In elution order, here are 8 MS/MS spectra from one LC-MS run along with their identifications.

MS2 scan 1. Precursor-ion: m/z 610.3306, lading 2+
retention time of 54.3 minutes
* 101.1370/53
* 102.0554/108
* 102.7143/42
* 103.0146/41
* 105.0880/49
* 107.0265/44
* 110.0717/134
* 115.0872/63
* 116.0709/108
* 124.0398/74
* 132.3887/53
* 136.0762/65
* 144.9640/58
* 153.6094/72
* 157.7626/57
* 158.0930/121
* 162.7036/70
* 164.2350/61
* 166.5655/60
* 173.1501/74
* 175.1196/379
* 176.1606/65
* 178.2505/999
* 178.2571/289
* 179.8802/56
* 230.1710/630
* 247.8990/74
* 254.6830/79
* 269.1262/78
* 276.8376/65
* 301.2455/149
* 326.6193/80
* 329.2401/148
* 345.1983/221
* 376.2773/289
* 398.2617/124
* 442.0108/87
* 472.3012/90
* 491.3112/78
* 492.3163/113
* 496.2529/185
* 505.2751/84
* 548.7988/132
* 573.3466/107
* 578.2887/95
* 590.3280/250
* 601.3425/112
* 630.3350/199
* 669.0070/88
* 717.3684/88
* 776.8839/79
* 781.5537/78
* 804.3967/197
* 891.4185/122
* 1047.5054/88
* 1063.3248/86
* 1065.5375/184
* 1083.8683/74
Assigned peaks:
175.1196	y(1)+
590.3280	y(5)+
891.4185	y(8)+
329.2401	b(1)+
630.3350	b(4)+
717.3684	b(5)+
804.3967	b(6)+
158.0930	y(1)-NH3+
301.2455	a(1)+
102.0554	imm. E
230.1710	tag ion
Assignment: [+229.1629]-VGEDSSLQR
Confidence: confident, 98%
Not ruled out: none in contention

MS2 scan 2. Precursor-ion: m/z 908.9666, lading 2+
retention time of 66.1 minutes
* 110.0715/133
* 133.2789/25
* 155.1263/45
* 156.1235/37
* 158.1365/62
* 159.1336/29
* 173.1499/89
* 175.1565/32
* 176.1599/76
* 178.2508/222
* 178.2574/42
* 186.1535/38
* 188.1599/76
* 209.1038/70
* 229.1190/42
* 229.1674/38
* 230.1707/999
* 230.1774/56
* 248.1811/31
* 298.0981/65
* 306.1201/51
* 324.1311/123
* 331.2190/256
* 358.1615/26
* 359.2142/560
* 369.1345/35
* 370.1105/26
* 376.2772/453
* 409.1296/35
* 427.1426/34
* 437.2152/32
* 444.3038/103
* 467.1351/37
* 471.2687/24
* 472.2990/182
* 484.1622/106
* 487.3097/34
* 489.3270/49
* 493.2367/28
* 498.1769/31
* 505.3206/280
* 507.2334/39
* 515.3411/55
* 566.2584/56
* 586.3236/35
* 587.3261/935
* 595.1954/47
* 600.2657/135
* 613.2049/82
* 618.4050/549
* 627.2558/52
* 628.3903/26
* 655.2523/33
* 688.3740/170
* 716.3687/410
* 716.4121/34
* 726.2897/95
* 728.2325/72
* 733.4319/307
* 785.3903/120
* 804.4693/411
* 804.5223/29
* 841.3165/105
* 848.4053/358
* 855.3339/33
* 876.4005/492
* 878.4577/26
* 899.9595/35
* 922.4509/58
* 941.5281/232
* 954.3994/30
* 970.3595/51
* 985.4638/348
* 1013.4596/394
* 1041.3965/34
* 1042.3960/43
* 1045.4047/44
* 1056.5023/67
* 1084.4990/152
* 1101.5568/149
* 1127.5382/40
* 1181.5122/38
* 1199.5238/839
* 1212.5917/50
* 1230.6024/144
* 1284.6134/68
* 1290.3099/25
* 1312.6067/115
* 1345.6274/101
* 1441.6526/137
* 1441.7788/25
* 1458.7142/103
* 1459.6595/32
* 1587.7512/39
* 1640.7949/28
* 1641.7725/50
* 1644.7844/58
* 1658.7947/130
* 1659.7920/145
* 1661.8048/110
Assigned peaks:
376.2772	y(1)+
505.3206	y(2)+
618.4050	y(3)+
733.4319	y(4)+
804.4693	y(5)+
941.5281	y(6)+
471.2687	y(6)++
1101.5568	y(7)+
1230.6024	y(8)+
1345.6274	y(9)+
1458.7142	y(10)+
359.2142	b(1)+
472.2990	b(2)+
587.3261	b(3)+
716.3687	b(4)+
876.4005	b(5)+
1013.4596	b(6)+
507.2334	b(6)++
1084.4990	b(7)+
1199.5238	b(8)+
600.2657	b(8)++
1312.6067	b(9)+
1441.6526	b(10)+
487.3097	y(2)-H2O+
716.4121	y(4)-NH3+
1212.5917	y(8)-H2O+
1181.5122	b(8)-H2O+
331.2190	a(1)+
444.3038	a(2)+
688.3740	a(4)+
848.4053	a(5)+
985.4638	a(6)+
1056.5023	a(7)+
1284.6134	a(9)+
899.9595	p-H2O++
209.1038	int. HA
229.1190	int. LD
298.0981	int. C[+57.0215]H
324.1311	int. HAD
358.1615	int. LDE
369.1345	int. C[+57.0215]HA
409.1296	int. EC[+57.0215]H-H2O
427.1426	int. EC[+57.0215]H
437.2152	int. HADI
484.1622	int. C[+57.0215]HAD
498.1769	int. EC[+57.0215]HA
110.0715	imm. H
230.1707	tag ion
Assignment: [+229.1629]-ELDEC[+57.0215]HADIEK[+229.1629]
Confidence: confident, 99%
Not ruled out: none in contention

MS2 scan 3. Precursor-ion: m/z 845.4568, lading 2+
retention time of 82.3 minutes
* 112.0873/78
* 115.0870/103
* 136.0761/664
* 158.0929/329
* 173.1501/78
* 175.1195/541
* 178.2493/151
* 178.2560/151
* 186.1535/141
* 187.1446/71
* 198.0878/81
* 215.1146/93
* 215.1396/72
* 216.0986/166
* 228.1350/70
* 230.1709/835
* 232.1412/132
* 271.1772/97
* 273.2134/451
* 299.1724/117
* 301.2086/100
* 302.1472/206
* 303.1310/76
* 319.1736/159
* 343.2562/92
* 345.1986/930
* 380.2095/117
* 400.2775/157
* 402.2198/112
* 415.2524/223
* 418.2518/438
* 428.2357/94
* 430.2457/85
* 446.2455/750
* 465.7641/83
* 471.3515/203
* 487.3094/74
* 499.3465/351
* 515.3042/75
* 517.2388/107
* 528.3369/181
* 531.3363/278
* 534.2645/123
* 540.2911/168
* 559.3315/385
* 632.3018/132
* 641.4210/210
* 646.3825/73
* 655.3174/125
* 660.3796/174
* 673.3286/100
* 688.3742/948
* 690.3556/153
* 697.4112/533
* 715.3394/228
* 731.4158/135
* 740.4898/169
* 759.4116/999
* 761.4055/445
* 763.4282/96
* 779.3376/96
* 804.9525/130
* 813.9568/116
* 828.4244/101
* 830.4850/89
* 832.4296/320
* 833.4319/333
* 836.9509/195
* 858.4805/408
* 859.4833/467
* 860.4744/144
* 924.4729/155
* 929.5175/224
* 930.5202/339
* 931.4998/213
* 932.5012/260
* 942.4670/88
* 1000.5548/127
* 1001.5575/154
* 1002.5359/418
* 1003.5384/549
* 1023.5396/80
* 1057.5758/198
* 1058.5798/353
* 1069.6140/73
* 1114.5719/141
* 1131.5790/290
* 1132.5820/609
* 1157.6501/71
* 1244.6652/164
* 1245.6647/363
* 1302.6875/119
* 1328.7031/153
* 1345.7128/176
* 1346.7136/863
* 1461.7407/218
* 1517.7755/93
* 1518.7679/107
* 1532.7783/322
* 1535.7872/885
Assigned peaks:
175.1195	y(1)+
232.1412	y(2)+
319.1736	y(3)+
534.2645	y(5)+
690.3556	y(7)+
832.4296	y(9)+
931.4998	y(10)+
1002.5359	y(11)+
1131.5790	y(12)+
1244.6652	y(13)+
1345.7128	y(14)+
345.1986	b(1)+
446.2455	b(2)+
559.3315	b(3)+
688.3742	b(4)+
759.4116	b(5)+
858.4805	b(6)+
929.5175	b(7)+
1000.5548	b(8)+
1057.5758	b(9)+
158.0929	y(1)-NH3+
215.1146	y(2)-NH3+
302.1472	y(3)-NH3+
517.2388	y(5)-NH3+
673.3286	y(7)-NH3+
428.2357	b(2)-H2O+
418.2518	a(2)+
531.3363	a(3)+
660.3796	a(4)+
731.4158	a(5)+
830.4850	a(6)+
228.1350	int. AGV
299.1724	int. VAAG
303.1310	int. SQS
112.0873	imm. R-NH3
230.1709	tag ion
833.4319	y(9)+ iso1
1001.5575	b(8)+ iso1
Assignment: [+229.1629]-DTIEAVAAGVSQSGR
Confidence: confident, 99%
Not ruled out: none in contention

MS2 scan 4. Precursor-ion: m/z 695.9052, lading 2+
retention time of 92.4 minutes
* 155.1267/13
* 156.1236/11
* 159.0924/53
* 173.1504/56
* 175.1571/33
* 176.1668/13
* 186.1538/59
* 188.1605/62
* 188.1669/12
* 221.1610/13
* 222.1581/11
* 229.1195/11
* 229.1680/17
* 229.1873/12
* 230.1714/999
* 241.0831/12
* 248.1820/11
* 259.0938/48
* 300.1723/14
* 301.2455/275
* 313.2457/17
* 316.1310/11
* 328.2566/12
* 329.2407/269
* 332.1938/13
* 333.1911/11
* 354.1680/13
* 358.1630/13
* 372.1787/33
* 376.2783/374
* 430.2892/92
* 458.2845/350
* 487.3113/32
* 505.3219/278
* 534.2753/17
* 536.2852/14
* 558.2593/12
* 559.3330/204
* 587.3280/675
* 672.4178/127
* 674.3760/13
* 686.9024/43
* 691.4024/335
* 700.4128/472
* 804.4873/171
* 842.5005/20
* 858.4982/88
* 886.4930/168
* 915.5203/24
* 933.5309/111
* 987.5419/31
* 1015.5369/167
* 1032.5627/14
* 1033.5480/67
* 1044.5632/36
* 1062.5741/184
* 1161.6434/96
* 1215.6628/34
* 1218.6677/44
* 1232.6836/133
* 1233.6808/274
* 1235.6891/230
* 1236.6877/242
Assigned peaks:
376.2783	y(1)+
505.3219	y(2)+
691.4024	y(3)+
804.4873	y(4)+
933.5309	y(5)+
1062.5741	y(6)+
329.2407	b(1)+
458.2845	b(2)+
587.3280	b(3)+
700.4128	b(4)+
886.4930	b(5)+
1015.5369	b(6)+
487.3113	y(2)-H2O+
674.3760	y(3)-NH3+
915.5203	y(5)-H2O+
1044.5632	y(6)-H2O+
301.2455	a(1)+
430.2892	a(2)+
559.3330	a(3)+
672.4178	a(4)+
858.4982	a(5)+
987.5419	a(6)+
686.9024	p-H2O++
241.0831	int. EE-H2O
259.0938	int. EE
300.1723	int. LW
316.1310	int. WE
354.1680	int. EEL-H2O
372.1787	int. EEL
558.2593	int. EELW
159.0924	imm. W
230.1714	tag ion
Assignment: [+229.1629]-VEELWEK[+229.1629]
Confidence: confident, 99%
Not ruled out: none in contention

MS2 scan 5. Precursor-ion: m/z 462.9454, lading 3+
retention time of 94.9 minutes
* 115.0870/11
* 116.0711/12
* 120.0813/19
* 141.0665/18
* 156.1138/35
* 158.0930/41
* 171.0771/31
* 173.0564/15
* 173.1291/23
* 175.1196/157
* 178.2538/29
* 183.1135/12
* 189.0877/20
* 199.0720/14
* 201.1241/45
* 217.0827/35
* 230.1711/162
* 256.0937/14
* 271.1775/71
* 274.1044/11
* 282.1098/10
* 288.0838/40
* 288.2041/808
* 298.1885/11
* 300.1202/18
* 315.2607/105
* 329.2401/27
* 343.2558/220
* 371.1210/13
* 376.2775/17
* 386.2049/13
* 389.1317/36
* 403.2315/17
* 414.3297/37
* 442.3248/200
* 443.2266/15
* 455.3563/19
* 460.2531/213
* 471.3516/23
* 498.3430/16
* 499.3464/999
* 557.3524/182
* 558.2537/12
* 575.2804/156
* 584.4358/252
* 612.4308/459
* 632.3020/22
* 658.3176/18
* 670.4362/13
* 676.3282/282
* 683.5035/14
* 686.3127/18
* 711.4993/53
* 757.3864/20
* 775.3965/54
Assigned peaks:
175.1196	y(1)+
288.2041	y(2)+
403.2315	y(3)+
460.2531	y(4)+
575.2804	y(5)+
676.3282	y(6)+
775.3965	y(7)+
343.2558	b(1)+
442.3248	b(2)+
499.3464	b(3)+
612.4308	b(4)+
711.4993	b(5)+
158.0930	y(1)-NH3+
271.1775	y(2)-NH3+
386.2049	y(3)-NH3+
443.2266	y(4)-NH3+
558.2537	y(5)-NH3+
658.3176	y(6)-H2O+
757.3864	y(7)-H2O+
315.2607	a(1)+
414.3297	a(2)+
471.3516	a(3)+
584.4358	a(4)+
683.5035	a(5)+
173.0564	int. DG
173.1291	int. VT-CO
183.1135	int. VT-H2O
189.0877	int. TD-CO
199.0720	int. TD-H2O
201.1241	int. VT
217.0827	int. TD
256.0937	int. TDG-H2O
274.1044	int. TDG
288.0838	int. DGD
389.1317	int. TDGD
230.1711	tag ion
Assignment: [+229.1629]-LVGIVTDGDLR
Confidence: confident, 99%
Not ruled out: none in contention

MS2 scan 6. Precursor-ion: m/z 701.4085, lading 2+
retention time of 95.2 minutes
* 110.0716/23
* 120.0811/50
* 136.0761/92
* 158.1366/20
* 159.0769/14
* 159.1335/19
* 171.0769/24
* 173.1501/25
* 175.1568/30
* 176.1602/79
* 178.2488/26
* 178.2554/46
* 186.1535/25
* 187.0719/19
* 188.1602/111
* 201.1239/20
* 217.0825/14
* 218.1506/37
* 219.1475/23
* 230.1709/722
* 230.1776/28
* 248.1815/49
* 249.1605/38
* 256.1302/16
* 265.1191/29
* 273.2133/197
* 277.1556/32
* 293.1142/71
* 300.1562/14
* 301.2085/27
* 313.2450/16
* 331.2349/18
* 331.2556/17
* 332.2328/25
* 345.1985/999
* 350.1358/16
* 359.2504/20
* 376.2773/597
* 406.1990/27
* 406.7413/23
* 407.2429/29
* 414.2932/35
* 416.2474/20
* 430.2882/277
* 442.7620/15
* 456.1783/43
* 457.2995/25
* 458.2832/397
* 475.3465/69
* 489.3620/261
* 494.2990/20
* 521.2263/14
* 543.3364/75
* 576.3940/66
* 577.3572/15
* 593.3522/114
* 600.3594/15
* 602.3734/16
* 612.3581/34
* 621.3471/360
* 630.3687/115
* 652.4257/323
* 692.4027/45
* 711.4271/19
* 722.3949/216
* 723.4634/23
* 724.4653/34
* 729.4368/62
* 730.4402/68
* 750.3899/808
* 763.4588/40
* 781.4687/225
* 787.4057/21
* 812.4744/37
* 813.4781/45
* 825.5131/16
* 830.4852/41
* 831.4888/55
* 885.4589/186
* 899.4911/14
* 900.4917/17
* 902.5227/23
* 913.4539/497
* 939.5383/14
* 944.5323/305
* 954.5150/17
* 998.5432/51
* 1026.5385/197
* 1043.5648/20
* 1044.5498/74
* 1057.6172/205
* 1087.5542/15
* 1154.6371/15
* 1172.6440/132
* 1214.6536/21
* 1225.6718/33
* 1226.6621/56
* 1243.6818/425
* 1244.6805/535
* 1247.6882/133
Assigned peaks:
376.2773	y(1)+
489.3620	y(2)+
652.4257	y(3)+
781.4687	y(4)+
944.5323	y(5)+
1057.6172	y(6)+
345.1985	b(1)+
458.2832	b(2)+
621.3471	b(3)+
750.3899	b(4)+
913.4539	b(5)+
1026.5385	b(6)+
359.2504	y(1)-NH3+
763.4588	y(4)-H2O+
430.2882	a(2)+
593.3522	a(3)+
722.3949	a(4)+
885.4589	a(5)+
998.5432	a(6)+
692.4027	p-H2O++
249.1605	int. IY-CO
265.1191	int. YE-CO
277.1556	int. IY
293.1142	int. YE
406.1990	int. IYE
456.1783	int. YEY
136.0761	imm. Y
230.1709	tag ion
Assignment: [+229.1629]-DIYEYLK[+229.1629]
Confidence: confident, 99%
Not ruled out: none in contention

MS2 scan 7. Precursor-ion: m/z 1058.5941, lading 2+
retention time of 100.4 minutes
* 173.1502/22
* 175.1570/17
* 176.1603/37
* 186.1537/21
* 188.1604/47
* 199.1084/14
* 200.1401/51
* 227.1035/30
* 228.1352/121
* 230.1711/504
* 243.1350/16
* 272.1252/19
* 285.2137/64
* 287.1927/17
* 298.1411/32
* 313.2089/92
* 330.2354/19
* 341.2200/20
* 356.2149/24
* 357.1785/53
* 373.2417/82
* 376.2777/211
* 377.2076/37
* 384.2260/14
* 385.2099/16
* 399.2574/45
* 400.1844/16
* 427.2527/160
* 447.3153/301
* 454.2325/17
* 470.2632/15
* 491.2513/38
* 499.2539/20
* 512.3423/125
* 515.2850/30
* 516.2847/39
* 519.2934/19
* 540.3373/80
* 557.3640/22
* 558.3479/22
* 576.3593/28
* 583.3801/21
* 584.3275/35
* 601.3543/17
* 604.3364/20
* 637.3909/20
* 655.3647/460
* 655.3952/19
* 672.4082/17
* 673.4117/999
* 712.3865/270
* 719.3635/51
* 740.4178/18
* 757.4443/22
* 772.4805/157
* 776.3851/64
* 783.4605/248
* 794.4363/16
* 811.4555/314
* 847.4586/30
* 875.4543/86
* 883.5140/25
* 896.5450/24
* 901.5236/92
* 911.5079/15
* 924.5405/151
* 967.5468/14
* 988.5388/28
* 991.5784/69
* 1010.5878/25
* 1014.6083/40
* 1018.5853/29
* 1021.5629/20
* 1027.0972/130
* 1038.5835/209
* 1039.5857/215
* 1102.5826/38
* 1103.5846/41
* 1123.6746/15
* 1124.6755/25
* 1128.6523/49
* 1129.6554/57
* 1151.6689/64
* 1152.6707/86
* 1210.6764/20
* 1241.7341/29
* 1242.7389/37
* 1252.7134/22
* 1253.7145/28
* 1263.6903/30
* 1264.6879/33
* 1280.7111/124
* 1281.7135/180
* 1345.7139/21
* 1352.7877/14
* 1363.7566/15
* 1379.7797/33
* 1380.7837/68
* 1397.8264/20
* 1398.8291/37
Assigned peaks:
376.2777	y(1)+
447.3153	y(2)+
576.3593	y(3)+
673.4117	y(4)+
772.4805	y(5)+
901.5236	y(6)+
1014.6083	y(7)+
1128.6523	y(8)+
1241.7341	y(9)+
1397.8264	y(11)+
377.2076	b(1)+
491.2513	b(2)+
604.3364	b(3)+
719.3635	b(4)+
776.3851	b(5)+
875.4543	b(6)+
988.5388	b(7)+
1102.5826	b(8)+
558.3479	y(3)-H2O+
655.3952	y(4)-H2O+
883.5140	y(6)-H2O+
427.2527	b(2)-CH4SO+
540.3373	b(3)-CH4SO+
655.3647	b(4)-CH4SO+
712.3865	b(5)-CH4SO+
811.4555	b(6)-CH4SO+
924.5405	b(7)-CH4SO+
1038.5835	b(8)-CH4SO+
1151.6689	b(9)-CH4SO+
1280.7111	b(10)-CH4SO+
1379.7797	b(11)-CH4SO+
847.4586	a(6)+
272.1252	int. DGV
298.1411	int. PEA
341.2200	int. INI
357.1785	int. NIE
384.2260	int. GVIN
385.2099	int. LDGV
400.1844	int. NLDG
470.2632	int. INIE
230.1711	tag ion
1039.5857	b(8)-CH4SO+ iso1
1103.5846	b(8)+ iso1
1129.6554	y(8)+ iso1
1152.6707	b(9)-CH4SO+ iso1
1242.7389	y(9)+ iso1
1281.7135	b(10)-CH4SO+ iso1
Assignment: [+229.1629]-M[+15.9949]NLDGVINIEVPEAK[+229.1629]
Confidence: confident, 99%
Not ruled out: none in contention

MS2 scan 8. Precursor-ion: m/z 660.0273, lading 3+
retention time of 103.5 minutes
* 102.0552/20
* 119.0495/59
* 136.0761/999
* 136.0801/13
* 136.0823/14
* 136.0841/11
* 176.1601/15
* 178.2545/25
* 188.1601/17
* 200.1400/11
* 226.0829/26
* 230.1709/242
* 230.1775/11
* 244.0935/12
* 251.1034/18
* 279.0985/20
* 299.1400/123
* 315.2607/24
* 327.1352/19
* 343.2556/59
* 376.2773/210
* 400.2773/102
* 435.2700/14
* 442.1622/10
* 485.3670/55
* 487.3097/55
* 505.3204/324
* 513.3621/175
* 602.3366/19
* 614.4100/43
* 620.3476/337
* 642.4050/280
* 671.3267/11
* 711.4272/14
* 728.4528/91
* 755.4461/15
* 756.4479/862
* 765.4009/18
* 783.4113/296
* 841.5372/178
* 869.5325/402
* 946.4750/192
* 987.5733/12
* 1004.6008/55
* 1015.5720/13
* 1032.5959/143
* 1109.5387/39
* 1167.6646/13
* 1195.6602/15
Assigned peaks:
376.2773	y(1)+
505.3204	y(2)+
620.3476	y(3)+
783.4113	y(4)+
946.4750	y(5)+
1109.5387	y(6)+
343.2556	b(1)+
400.2773	b(2)+
513.3621	b(3)+
642.4050	b(4)+
756.4479	b(5)+
869.5325	b(6)+
1032.5959	b(7)+
1195.6602	b(8)+
487.3097	y(2)-H2O+
602.3366	y(3)-H2O+
765.4009	y(4)-H2O+
1015.5720	b(7)-NH3+
315.2607	a(1)+
485.3670	a(3)+
614.4100	a(4)+
728.4528	a(5)+
841.5372	a(6)+
1004.6008	a(7)+
1167.6646	a(8)+
226.0829	int. EN-H2O
244.0935	int. EN
251.1034	int. YD-CO
279.0985	int. YD
299.1400	int. YY-CO
327.1352	int. YY
442.1622	int. YYD
102.0552	imm. E
136.0761	imm. Y
230.1709	tag ion
Assignment: [+229.1629]-LGLENLYYYDEK[+229.1629]
Confidence: confident, 99%
Not ruled out: none in contention

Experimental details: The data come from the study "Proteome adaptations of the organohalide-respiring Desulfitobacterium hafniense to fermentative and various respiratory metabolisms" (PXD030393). The biological material was derived from Desulfitobacterium hafniense DCB-2. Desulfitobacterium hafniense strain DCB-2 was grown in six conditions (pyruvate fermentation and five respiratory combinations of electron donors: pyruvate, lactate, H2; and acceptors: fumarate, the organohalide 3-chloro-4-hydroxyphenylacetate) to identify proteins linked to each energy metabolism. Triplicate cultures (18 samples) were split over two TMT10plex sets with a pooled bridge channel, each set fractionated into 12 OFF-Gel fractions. The sample: strain: DCB-2; material: cells; extract: OFF-Gel peptide fraction; fraction: 01. Proteins were proteolysed with trypsin. Instrument: Orbitrap Fusion Lumos; fragmentation: HCD.